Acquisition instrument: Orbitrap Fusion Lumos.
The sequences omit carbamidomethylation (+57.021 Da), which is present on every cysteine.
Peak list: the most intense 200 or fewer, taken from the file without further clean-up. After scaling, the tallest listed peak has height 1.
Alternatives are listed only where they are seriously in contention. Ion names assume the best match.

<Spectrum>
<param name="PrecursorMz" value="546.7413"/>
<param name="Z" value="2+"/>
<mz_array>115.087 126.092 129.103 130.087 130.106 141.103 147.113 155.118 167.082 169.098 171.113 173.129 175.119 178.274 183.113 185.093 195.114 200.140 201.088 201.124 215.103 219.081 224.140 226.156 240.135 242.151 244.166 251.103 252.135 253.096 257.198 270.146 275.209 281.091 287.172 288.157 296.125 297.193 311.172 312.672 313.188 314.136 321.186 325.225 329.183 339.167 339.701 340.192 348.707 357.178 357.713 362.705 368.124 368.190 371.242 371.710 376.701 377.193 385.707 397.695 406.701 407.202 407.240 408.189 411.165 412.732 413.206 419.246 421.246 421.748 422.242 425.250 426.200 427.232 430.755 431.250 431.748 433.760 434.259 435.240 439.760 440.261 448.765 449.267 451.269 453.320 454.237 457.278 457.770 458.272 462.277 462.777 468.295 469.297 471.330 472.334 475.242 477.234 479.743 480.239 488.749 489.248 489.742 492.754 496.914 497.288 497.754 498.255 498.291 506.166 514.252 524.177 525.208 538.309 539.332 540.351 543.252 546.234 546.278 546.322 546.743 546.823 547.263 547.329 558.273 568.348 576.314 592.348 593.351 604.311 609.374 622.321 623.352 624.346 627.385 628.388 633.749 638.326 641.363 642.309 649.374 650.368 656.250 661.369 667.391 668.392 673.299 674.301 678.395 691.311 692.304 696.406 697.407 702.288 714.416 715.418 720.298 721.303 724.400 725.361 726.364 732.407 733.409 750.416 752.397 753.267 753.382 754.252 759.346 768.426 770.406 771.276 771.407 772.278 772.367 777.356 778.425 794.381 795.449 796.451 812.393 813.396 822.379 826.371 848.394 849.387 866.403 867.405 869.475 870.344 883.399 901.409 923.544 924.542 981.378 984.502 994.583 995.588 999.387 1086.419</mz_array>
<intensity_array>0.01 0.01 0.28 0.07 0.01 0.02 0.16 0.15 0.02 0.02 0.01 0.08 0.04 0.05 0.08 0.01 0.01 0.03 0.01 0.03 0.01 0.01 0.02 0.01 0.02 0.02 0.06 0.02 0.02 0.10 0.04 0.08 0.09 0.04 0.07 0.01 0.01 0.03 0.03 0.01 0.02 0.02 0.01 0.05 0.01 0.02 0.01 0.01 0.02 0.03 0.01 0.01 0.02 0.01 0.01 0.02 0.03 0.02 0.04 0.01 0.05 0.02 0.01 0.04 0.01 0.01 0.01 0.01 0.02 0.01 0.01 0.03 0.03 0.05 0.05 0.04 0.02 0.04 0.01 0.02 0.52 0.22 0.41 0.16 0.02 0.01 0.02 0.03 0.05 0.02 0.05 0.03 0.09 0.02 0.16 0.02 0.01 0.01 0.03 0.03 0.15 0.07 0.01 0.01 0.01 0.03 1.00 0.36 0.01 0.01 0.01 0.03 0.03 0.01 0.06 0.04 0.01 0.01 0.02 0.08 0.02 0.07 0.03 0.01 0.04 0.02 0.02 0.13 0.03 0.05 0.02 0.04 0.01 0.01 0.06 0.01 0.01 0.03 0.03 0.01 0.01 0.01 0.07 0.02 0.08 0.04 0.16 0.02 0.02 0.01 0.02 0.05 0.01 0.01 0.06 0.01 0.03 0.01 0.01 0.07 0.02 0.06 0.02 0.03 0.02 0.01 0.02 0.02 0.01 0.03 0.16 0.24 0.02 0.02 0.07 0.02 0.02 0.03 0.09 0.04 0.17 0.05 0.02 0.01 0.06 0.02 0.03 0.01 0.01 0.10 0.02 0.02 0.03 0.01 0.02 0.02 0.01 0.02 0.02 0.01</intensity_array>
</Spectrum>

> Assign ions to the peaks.
147.113 = y1 | 275.209 = y2 | 471.330 = y4 | 638.326 = y5 | 725.361 = y6 | 812.393 = y7 | 406.701 = y7^2 | 281.091 = b2 | 368.124 = b3 | 129.103 = y1-18 | 130.087 = y1-17 | 257.198 = y2-18 | 453.320 = y4-18 | 540.351 = y5-98 | 627.385 = y6-98 | 714.416 = y7-98 | 794.381 = y7-18 | 357.713 = y7-98^2 | 397.695 = y7-18^2 | 454.237 = y8-18^2 | 183.113 = b2-98 | 270.146 = b3-98 | 357.178 = b4-98 | 524.177 = b5-98 | 720.298 = b7-98 | 848.394 = b8-98 | 253.096 = a2 | 497.754 = precursor-98^2 | 546.743 = precursor^2 | 288.157 = int LSS | 325.225 = int PVK | 130.106 = y1-18 iso1 | 407.202 = y7^2 iso1 | 472.334 = y4 iso1 | 498.255 = precursor-98^2 iso1 | 628.388 = y6-98 iso1 | 715.418 = y7-98 iso1 | 721.303 = b7-98 iso1 | 726.364 = y6 iso1 | 813.396 = y7 iso1 | 849.387 = b8-98 iso1

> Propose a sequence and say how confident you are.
{"S(+79.97)LSSS(+79.97)PVKK": 0.99}

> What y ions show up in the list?
y1, y2, y4, y5, y6 and y7.

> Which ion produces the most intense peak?
m/z 497.754: precursor-98^2, the whole peptide after loss of phosphoric acid.

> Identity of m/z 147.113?
Peak at m/z 147.113, assigned y1: the last residue (K), charge 1+.